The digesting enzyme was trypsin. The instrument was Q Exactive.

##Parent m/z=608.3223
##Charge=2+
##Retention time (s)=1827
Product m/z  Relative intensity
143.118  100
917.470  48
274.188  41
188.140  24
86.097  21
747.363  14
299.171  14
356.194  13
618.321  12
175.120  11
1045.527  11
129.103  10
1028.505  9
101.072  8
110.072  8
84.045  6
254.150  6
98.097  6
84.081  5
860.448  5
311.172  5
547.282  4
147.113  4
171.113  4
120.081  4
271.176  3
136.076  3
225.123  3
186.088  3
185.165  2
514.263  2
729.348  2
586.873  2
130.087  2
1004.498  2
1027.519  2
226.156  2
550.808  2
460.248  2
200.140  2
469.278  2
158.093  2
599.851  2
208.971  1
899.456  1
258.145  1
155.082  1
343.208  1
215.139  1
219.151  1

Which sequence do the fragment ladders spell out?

Converting the precursor at m/z 608.3223 (2+) to neutral mass gives 1214.630 Da.

From a start of water plus a proton (19.018), the y ions read from the C-terminal end:
y1 175.120: +156.102 = R
y2 274.188: +99.068 = V
y? 460.248: +186.060 = a gap consistent with W, or A + D, or E + G
y? 547.282: +87.034 = S
y? 618.321: +71.039 = A
y? 747.363: +129.042 = E
y? 860.448: +113.085 = L/I
y? 917.470: +57.022 = G
y? 1045.527: +128.057 = Q
Delta mass, final y ion to intact peptide (MH+): 170.11 = L/I with the terminal +57.02

b series, reading in from the N-terminus, initial value a proton (1.007):
b1 171.113: +170.106 = L/I with the terminal +57.02
b2 299.171: +128.058 = Q
b3 356.194: +57.023 = G
b4 469.278: +113.084 = L/I

Result: [Carbamidomethyl]-LQGLEAS<gap 186.060>VR, incomplete where a mass is shown. L = Leu or Ile.

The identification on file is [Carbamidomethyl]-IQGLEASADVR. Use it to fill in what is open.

Gap 186.060 -> AD (186.064)
Whole peptide: calculated 1214.626 Da, measured 1214.630.

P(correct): 85%
Interpreted peaks:
- 84.045: Imm-E-18
- 86.097: Imm-L/I
- 101.072: Imm-Q
- 143.118: a1
- 158.093: y1-17
- 171.113: b1
- 175.120: y1
- 186.088: internal QG
- 271.176: a2
- 274.188: y2
- 299.171: b2
- 356.194: b3
- 460.248: y4
- 469.278: b4
- 514.263: y10-18^2
- 547.282: y5
- 618.321: y6
- 729.348: y7-18
- 747.363: y7
- 860.448: y8
- 899.456: y9-18
- 917.470: y9
- 1027.519: y10-18
- 1028.505: y10-17
- 1045.527: y10